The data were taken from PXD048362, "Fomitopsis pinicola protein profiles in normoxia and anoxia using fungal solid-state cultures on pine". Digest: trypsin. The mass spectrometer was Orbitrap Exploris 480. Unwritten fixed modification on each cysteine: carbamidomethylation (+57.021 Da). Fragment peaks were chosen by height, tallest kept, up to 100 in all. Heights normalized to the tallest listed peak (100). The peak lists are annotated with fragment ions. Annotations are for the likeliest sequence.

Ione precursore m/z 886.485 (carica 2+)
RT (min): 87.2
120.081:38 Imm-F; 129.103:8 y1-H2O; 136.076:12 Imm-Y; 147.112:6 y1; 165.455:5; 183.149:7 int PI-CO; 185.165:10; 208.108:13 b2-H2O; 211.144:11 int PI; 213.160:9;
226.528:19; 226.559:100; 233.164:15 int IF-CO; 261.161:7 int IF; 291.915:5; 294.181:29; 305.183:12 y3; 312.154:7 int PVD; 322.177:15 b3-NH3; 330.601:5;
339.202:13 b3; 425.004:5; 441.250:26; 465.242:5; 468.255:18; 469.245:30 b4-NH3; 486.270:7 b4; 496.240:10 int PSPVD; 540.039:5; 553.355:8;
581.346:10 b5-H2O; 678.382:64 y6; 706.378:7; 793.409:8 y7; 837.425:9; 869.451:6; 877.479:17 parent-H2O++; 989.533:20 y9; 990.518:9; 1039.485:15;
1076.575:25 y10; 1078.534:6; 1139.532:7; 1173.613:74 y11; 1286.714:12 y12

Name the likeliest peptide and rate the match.
QPIFLPSPVDPLYSAK (prob. 0.99)

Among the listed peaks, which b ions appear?
b3 and b4.

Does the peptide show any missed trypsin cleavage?
No missed sites.

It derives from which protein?
Acetamidase/Formamidase (DAEQUDRAFT_417619, A0A165TJH6, Daedalea quercina), residues 300 to 315; it is shared, with other genes numbering 1.

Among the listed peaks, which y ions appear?
y1, y3, y6, y7, y9, y10, y11 and y12.